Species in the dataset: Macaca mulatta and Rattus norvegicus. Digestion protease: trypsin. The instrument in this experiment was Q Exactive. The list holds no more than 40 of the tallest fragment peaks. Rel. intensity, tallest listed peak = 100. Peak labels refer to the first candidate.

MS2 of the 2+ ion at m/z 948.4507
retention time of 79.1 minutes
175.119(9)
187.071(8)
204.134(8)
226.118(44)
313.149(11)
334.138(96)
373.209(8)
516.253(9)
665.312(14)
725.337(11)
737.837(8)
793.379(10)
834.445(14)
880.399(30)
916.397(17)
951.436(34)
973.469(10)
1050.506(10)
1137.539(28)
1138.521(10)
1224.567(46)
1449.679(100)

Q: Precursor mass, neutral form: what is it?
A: The m/z less the proton mass (1.00728), all multiplied by 2, is 1894.887 Da.

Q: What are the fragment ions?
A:
y2 204.134
y7 665.312
y9 880.399
y10 951.436
y11 1050.506
y12 1137.539
y13 1224.567
y15 1449.679
y15++ 725.337
b2 187.071
b3 334.138
internal-PQ 226.118
internal-PQS 313.149

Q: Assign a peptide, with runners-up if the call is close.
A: ADFLPQSSVASQSSSAEGK
Conf.: confident
Also possible: none close

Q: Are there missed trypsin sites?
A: Missed sites: 0.

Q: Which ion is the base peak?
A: The signal at m/z 1449.679 corresponds to y15, namely the last 15 residues (PQSSVASQSSSAEGK), charge 1+.

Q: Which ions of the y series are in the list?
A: y2, y7, y9, y10, y11, y12, y13 and y15.

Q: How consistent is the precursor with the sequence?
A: With a calculated m/z of 948.4527, the error comes to -2.1 ppm.